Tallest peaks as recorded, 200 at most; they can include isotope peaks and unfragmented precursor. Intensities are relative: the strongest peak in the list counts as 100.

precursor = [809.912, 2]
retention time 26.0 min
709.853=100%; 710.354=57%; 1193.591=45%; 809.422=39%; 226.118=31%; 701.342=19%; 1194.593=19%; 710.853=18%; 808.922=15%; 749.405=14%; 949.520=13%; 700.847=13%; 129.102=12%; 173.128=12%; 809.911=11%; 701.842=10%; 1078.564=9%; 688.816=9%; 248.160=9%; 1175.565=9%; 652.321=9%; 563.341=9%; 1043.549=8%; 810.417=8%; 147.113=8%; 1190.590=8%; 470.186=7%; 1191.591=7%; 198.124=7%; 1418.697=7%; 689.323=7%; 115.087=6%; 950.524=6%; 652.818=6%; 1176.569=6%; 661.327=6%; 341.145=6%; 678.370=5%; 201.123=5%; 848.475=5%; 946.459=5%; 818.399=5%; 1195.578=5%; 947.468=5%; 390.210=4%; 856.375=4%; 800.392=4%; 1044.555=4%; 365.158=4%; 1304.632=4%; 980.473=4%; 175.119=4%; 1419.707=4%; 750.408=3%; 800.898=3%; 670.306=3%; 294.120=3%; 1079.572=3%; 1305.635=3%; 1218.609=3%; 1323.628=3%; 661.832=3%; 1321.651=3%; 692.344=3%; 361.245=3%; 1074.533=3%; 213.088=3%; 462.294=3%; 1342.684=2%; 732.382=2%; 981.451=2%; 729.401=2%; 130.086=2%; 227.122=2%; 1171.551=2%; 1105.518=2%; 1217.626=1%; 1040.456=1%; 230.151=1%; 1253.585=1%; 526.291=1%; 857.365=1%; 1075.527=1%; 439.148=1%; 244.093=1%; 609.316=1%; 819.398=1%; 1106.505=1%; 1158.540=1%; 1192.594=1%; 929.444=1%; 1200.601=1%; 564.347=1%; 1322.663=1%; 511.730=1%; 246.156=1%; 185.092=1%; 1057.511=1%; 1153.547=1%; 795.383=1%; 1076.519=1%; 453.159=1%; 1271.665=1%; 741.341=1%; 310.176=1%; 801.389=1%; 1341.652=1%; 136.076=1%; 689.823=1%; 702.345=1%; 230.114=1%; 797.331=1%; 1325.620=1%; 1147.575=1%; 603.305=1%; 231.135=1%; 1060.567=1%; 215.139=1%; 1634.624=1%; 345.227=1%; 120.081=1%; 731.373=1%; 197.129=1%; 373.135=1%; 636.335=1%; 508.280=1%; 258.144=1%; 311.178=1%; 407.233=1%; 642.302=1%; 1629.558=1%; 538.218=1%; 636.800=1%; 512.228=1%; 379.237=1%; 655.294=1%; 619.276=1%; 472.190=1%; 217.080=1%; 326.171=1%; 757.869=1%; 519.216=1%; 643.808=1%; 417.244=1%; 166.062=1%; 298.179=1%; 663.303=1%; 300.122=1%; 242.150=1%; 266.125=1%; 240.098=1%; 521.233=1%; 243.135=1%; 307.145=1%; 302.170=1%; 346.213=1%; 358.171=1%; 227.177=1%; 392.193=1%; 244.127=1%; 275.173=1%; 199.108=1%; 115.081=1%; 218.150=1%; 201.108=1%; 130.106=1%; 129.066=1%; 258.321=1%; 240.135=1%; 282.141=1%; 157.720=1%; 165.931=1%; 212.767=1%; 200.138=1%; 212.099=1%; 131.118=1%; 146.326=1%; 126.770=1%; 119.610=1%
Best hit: SLPQN[Deamidated]ETVADTTLTK - 0.99
Elemental formula: C68H115N17O28
Theoretical neutral mass: 1617.8097 Da
Intensity explained: 66%
Bonds covered: 13 of 14
Protein: Echinoderm microtubule-associated protein-like 4 (EML4, Q9HC35)
Neutral mass: 1617.809 Da
Order not fixed by the main ion series: S1-L2
Peak labels: 147.113 (y1); 248.160 (y2); 361.245 (y3); 462.294 (y4); 563.341 (y5); 678.370 (y6); 749.405 (y7); 848.475 (y8); 949.520 (y9); 1078.564 (y10); 1193.591 (y11); 1321.651 (y12); 661.327 (y12^2+); 1418.697 (y13); 709.853 (y13^2+); 201.123 (b2); 298.179 (b3); 670.306 (b6); 129.102 (y1-H2O); 130.086 (y1-NH3); 230.151 (y2-H2O); 231.135 (y2-NH3); 732.382 (y7-NH3); 1304.632 (y12-NH3); 652.321 (y12-H2O^2+); 700.847 (y13-H2O^2+); 701.342 (y13-NH3^2+); 173.128 (a2); 809.911 (parent^2+); 197.129 (int(TL-H2O)); 198.124 (int(PQ-CO)); 215.139 (int(TL)); 217.080 (int(DT)); 226.118 (int(PQ)); 244.093 (int(QN[Deamidated])); 341.145 (int(PQN[Deamidated])); 373.135 (int(QN[Deamidated]E)); 470.186 (int(PQN[Deamidated]E)); 130.106 (y1-H2O iso1); 227.122 (int(PQ) iso1); 564.347 (y5 iso1); 652.818 (y12-H2O^2+ iso1); 661.832 (y12^2+ iso1); 701.842 (y13-NH3^2+ iso1); 702.345 (y13-NH3^2+ iso2); 710.354 (y13^2+ iso1); 710.853 (y13^2+ iso2); 750.408 (y7 iso1); 810.417 (parent^2+ iso1); 950.524 (y9 iso1); 1079.572 (y10 iso1); 1194.593 (y11 iso1); 1305.635 (y12-NH3 iso1); 1322.663 (y12 iso1); 1419.707 (y13 iso1)

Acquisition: Organism(s): Homo sapiens. Sample details: run type: fraction series; strain: Hep3B; material: cells; health: hepatocellular carcinoma; method: Q Exactive, data-dependent LC-MS/MS; fraction: fraction 20. Fragmented by HCD.